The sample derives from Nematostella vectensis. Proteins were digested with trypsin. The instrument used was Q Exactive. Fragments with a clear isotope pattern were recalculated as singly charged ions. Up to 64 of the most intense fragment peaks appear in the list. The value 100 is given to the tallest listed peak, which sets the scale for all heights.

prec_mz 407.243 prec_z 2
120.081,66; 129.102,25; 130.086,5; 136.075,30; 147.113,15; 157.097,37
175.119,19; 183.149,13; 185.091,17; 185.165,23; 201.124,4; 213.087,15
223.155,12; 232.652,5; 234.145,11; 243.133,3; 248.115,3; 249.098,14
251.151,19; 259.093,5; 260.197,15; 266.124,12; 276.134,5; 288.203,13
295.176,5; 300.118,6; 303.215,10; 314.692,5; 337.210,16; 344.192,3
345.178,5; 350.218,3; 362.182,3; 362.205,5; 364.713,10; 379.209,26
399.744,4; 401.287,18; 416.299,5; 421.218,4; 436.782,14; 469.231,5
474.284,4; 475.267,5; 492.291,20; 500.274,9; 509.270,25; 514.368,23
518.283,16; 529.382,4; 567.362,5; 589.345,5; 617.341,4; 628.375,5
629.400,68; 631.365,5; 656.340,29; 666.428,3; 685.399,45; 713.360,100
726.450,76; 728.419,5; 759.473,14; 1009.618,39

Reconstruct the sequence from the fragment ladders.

In neutral form, the 2+ precursor at m/z 407.243 has a mass of 812.471 Da.

Series: y; read from: C-terminus; start: water plus a proton (19.018):
y1 175.119: +156.101 = R
y2 288.203: +113.084 = L/I
y3 401.287: +113.084 = L/I
y4 514.368: +113.081 = L/I
y5 629.400: +115.032 = D
y6 726.450: +97.050 = P
Between the last y ion and the whole peptide (MH+): 87.03 = S

The b series is read from the N-terminus and starts from a proton (1.007):
b2 185.091: +184.084 = possibly P + S
b3 300.118: +115.027 = D

The assignment is SPDLLLR, and calculation gives its mass as 812.476 Da. The steps do not tell L from I, so the letters chosen there are not shown by the ladders.

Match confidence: highly likely, 95%
Fragment assignments: [(175.119, "y1 +R"), (288.203, "y2 +L"), (401.287, "y3 +L"), (514.368, "y4 +L"), (629.400, "y5 +D"), (726.450, "y6 +P"), (185.091, "b2 +SP"), (300.118, "b3 +D"), (157.097, "a2")]